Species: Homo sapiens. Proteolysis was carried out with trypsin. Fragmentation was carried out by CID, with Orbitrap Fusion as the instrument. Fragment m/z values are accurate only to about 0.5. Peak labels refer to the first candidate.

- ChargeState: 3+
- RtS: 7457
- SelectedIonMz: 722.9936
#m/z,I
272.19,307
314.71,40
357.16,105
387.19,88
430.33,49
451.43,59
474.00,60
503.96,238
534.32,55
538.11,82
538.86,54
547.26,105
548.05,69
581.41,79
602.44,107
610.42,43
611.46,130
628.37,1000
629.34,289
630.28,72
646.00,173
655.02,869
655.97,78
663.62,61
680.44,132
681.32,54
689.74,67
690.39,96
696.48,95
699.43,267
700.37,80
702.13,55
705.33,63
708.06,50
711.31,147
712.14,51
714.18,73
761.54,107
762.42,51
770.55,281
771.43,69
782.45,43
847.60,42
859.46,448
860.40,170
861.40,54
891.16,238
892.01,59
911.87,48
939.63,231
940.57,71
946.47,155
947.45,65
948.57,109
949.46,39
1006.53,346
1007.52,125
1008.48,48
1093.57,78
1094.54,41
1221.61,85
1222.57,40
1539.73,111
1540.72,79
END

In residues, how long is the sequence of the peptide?
Its length is 16 residues.

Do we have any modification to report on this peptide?
Reportable modification: yes; a TMTpro tag on the N-terminus and carbamidomethylation on C9.

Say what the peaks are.
y_2 +PR (272.19); y_3 +D (387.19); y_6 +PGS (628.37); y_6++ (314.71); y_7 +A (699.43); y_9 +SC(cam) (946.47); y_9++ (474.00); y_10++ +Q (538.11); y_11++ +S (581.41); b_3 +(tmtpro)-FDE (696.48); b_5 +YF (1006.53); b_5++ (503.96); b_6 +S (1093.57); b_7 +Q (1221.61); b_10 +SC(cam)A (1539.73); b_10++ (770.55); b_12++ +PG (847.60); b_13++ +S (891.16); b_14++ +D (948.57); y_6-H2O (610.42); b_10-H2O++ (761.54); b_14-H2O++ (939.63); b_7++ or y_6-NH3 (611.46); b_8-H2O++ or y_12-H2O++ (646.00); y_12++ or b_8++ (655.02); y_8 or b_4 (859.46); y_6 iso1 (629.34); y_7 iso1 (700.37); y_9 iso1 (947.45); b_5 iso1 (1007.52); b_6 iso1 (1094.54); b_7 iso1 (1222.57); b_10 iso1 (1540.72)

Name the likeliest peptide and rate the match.
1. (tmtpro)-FDEYFSQSC(cam)APGSDPR | confident

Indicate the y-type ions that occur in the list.
y2, y3, y6, y7, y9, y10 and y11.

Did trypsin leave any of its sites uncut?
Missed cleavages: none.

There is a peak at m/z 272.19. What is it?
What appears at m/z 272.19 is y_2, namely the last 2 residues (PR), charge 1+.